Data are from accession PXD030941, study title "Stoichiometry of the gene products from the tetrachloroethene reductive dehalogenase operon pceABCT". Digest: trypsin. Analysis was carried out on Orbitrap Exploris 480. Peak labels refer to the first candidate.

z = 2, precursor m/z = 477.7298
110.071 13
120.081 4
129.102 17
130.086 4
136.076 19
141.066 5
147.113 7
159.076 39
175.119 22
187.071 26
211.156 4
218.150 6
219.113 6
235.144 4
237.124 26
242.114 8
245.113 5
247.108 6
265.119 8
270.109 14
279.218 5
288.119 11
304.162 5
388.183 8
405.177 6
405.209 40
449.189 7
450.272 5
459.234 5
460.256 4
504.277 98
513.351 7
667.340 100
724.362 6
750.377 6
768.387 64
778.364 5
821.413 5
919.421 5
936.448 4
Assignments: y1 = 175.119; y2 = 304.162; y3 = 405.209; y4 = 504.277; y5 = 667.340; y6 = 768.387; b2 = 187.071; b3 = 288.119; y3-NH3 = 388.183; y6-H2O = 750.377; y7-H2O = 821.413; b3-H2O = 270.109; a2 = 159.076; int(TY-CO) = 237.124; int(TY-H2O) = 247.108; int(TY) = 265.119; immonium Y = 136.076
Leading candidate: DATYVTER - 99%
Monoisotopic mass: 953.4454 Da
Order taken from the database: D1-A2